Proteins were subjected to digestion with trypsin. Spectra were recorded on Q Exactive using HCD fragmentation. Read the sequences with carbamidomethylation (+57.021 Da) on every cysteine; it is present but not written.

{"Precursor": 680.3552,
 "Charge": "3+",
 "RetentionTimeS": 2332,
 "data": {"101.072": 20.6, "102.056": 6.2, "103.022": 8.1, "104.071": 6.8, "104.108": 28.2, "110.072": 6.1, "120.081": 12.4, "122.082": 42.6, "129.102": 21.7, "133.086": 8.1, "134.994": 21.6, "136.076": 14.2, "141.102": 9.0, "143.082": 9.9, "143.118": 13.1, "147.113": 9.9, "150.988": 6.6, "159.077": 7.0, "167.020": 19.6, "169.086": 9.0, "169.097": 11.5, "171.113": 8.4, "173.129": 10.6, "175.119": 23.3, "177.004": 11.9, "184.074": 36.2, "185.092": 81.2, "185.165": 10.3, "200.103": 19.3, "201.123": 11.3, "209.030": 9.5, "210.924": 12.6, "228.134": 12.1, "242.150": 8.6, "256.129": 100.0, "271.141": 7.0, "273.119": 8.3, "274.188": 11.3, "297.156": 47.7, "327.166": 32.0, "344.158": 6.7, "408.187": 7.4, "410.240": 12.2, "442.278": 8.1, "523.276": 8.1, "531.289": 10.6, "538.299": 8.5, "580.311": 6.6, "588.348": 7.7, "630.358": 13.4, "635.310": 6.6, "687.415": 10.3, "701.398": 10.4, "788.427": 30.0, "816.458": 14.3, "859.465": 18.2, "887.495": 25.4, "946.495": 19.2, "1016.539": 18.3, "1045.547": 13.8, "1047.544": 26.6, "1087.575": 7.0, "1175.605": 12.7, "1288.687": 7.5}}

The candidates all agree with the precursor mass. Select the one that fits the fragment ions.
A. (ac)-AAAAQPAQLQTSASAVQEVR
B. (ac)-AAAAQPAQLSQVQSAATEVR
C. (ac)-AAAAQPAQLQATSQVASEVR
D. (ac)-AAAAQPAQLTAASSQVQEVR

Answer: A
Matched b and y ion counts: 14 for A, 7 for B, 9 for C and 9 for D.

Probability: 99%
Interpreted peaks:
b_3: 256.129
b_2: 185.092
internal-AQP: 297.156
b_4: 327.166
y_7: 788.427
y_10: 1047.544
y_1: 175.119
imm Q: 101.072
y_9: 946.495
y_8: 859.465
y_5: 630.358
y_11: 1175.605
internal-PAQL: 410.240
a_3: 228.134
y_2: 274.188
y_4: 531.289
y_6: 701.398
internal-PAQLQ: 538.299
y_12: 1288.687
internal-AAQ: 271.141
imm E: 102.056
Apparently also in the isolation window: ASDAEAEVQALTR, charge 2, m/z 680.84; its peaks: b_2 159.077, y_5 588.348, y_6 687.415, y_7 816.458, y_8 887.495, y_9 1016.539, y_10 1087.575